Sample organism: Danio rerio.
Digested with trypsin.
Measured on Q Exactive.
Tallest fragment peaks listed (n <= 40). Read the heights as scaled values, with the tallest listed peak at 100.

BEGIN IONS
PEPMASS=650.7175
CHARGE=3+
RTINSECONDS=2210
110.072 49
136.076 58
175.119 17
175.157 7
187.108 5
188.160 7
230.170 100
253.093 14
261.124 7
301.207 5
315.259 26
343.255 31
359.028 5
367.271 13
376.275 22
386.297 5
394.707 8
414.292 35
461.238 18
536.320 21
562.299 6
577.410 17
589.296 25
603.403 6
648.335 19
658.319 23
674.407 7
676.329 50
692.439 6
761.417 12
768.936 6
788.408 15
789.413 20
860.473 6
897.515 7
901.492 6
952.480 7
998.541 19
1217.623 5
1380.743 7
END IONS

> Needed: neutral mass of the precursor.
1949.131 Da; that is (m/z − 1.00728) times 3.

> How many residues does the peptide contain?
Its length is 11 residues.

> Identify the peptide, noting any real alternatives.
1. (tmt)-LAPYADEIDK(tmt)K(tmt) 99%

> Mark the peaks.
376.275 [y1], 367.271 [y2(2+)], 768.936 [y9(2+)], 343.255 [b1], 414.292 [b2], 674.407 [b4], 860.473 [b6], 1217.623 [b9], 315.259 [a1], 386.297 [a2], 136.076 [imm(Y)], 230.170 [tag ion]
Looks chimeric with: (tmt)-AC(cam)QSIYPLHDVYVR, 3+, precursor 650.67. Ions: 175.119 [y1], 461.238 [b2], 536.320 [y4], 589.296 [b3], 676.329 [b4], 788.408 [y6], 789.413 [b5], 901.492 [y7], 952.480 [b6], 998.541 [y8]